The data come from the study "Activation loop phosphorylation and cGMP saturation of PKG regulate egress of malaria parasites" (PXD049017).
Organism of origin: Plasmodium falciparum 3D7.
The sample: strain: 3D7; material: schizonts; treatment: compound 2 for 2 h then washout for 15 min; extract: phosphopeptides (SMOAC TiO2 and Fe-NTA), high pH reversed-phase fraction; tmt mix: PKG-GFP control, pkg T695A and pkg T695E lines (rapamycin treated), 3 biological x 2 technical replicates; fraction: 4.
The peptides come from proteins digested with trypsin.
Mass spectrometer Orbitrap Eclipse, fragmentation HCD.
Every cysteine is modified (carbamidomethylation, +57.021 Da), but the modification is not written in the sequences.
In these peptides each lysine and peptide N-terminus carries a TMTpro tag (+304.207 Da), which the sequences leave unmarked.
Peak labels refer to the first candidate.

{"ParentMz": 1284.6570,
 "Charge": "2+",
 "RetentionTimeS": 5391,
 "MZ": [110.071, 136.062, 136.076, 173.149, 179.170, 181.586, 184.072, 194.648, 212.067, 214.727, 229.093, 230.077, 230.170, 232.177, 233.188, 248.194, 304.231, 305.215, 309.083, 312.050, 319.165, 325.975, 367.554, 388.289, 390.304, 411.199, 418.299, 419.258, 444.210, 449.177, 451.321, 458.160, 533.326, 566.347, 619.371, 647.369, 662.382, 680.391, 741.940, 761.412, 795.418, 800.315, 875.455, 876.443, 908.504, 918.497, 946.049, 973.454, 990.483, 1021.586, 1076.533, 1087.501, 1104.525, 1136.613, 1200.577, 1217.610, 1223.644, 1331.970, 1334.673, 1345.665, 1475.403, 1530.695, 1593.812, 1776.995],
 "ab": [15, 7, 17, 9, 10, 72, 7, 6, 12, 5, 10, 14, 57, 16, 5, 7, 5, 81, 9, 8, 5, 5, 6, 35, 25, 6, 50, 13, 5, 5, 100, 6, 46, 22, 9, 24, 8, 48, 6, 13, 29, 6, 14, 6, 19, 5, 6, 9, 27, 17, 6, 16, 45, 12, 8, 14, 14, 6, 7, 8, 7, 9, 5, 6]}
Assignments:
ion	m/z
y1 +K	451.321
y2 +D	566.347
y3 +N	680.391
y4 +D	795.418
y5 +L	908.504
y6 +L	1021.586
y7 +D	1136.613
y8 +S	1223.644
b1 +L	418.299
b2 +D	533.326
b3 +N	647.369
b4 +N	761.412
b5 +N	875.455
b6 +D	990.483
b7 +N	1104.525
b8 +I	1217.610
b9 +Q	1345.665
y3-18	662.382
y9-17	1334.673
b6-17	973.454
b7-17	1087.501
b8-17	1200.577
b11-17	1530.695
a1	390.304
a3	619.371
a7	1076.533
NN internal	229.093
DN internal	230.077
IQSD internal	444.210
DNNN internal	458.160
intact tag	305.215
Leading candidate: LDNNNDNIQSDLLDNDK
How sure: firm
Other candidates: none
Mods: only the fixed ones | Formula: C94[13C]14H176N26[15N]4O41 | Theoretical neutral mass: 2567.2960 Da | Precursor mass error: +1.3 ppm | Share of listed intensity explained: 65% | Backbone bonds with an ion: 16 of 16 | Protein match: RING-type E3 ubiquitin transferase (PF3D7_1233600, Q8I586) | Measured neutral mass: 2567.299 Da | Order taken from the database: none